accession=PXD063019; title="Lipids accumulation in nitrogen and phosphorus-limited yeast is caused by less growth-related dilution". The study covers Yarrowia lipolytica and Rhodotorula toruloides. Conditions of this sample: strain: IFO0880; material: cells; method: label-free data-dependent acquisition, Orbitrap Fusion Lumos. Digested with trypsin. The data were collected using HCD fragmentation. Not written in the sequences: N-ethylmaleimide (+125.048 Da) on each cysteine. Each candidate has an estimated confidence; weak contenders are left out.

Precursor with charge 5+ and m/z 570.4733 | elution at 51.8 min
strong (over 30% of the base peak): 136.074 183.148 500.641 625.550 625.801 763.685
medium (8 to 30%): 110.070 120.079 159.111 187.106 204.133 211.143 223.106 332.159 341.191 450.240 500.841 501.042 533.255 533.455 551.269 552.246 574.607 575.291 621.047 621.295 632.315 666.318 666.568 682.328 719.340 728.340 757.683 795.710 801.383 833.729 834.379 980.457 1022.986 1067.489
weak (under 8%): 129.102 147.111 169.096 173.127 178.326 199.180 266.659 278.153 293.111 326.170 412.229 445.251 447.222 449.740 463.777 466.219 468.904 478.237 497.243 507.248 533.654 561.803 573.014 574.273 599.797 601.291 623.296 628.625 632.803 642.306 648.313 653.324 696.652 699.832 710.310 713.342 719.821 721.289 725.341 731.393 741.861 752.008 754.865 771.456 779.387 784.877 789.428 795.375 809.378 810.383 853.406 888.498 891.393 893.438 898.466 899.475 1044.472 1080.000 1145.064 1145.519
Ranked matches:
1. VSYPIDESH[Oxidation]VHLGPPHSSNFGYAHGK (0.75)
2. VSYPIDESHVH[Oxidation]LGPPHSSNFGYAHGK (0.10)
The peaks do not settle the modification site.
Fragment ions, taking the likeliest candidate:
ion	m/z
H immonium	110.070
F immonium	120.079
y1-H2O	129.102
Y immonium	136.074
y1	147.111
a2	159.111
b2-H2O	169.096
int PI-CO	183.148
b2	187.106
y2	204.133
int PI	211.143
int PID	326.170
b3-H2O	332.159
y3	341.191
y4	412.229
b4	447.222
y23^5	500.641
y23^5 iso1	500.841
y23^5 iso2	501.042
y24^5	533.255
y24^5 iso1	533.455
y24^5 iso2	533.654
y5	575.291
y6	632.315
y12-H2O++	642.306
y18+++	653.324
y19+++	682.328
y13++	699.832
y14-H2O++	719.340
y14-NH3++	719.821
y20+++	725.341
y14++	728.340
y21+++	763.685
y7	779.387
y15++	784.877
y22+++	801.383
y23+++	833.729
y16++	853.406
b8	891.393
y8	893.438
y9	980.457
y19++	1022.986
b9	1044.472
y10	1067.489